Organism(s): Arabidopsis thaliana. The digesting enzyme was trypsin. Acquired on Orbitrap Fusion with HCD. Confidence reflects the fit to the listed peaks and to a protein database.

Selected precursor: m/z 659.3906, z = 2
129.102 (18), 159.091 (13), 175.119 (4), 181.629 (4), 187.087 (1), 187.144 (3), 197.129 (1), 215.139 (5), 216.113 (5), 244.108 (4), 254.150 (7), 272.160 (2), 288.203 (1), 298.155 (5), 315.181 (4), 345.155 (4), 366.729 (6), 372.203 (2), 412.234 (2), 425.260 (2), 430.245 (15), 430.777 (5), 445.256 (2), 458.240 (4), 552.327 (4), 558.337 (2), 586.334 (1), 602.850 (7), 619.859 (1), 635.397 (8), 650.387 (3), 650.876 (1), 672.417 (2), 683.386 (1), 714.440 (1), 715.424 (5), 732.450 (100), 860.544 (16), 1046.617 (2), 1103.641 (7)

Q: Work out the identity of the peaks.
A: y1 175.119; y2 288.203; y3 425.260; y5 635.397; y6 732.450; y6++ 366.729; y7 860.544; y7++ 430.777; y8 1046.617; y9 1103.641; y9++ 552.327; y10++ 602.850; b2 215.139; b3 272.160; b4 458.240; b5 586.334; b6 683.386; y6-NH3 715.424; b2-H2O 197.129; b3-H2O 254.150; a2 187.144; a4 430.245; a5 558.337; p-H2O++ 650.387; p-NH3++ 650.876; internal-GW-CO 216.113; internal-GW 244.108; internal-WK 315.181; internal-TGW 345.155; internal-GWK 372.203; internal-WKP 412.234; internal-PPLH 445.256; imm(W) 159.091

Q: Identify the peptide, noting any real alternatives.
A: LTGWKPPLHIR (prob. 99%)

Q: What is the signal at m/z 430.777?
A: The ion y7++ gives the peak at m/z 430.777; it corresponds to the last 7 residues (KPPLHIR), charge 2+.

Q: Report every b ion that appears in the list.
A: b2, b3, b4, b5 and b6.

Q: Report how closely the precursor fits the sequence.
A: Calc. m/z 659.3931, error -3.9 ppm.

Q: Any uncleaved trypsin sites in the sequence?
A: None present.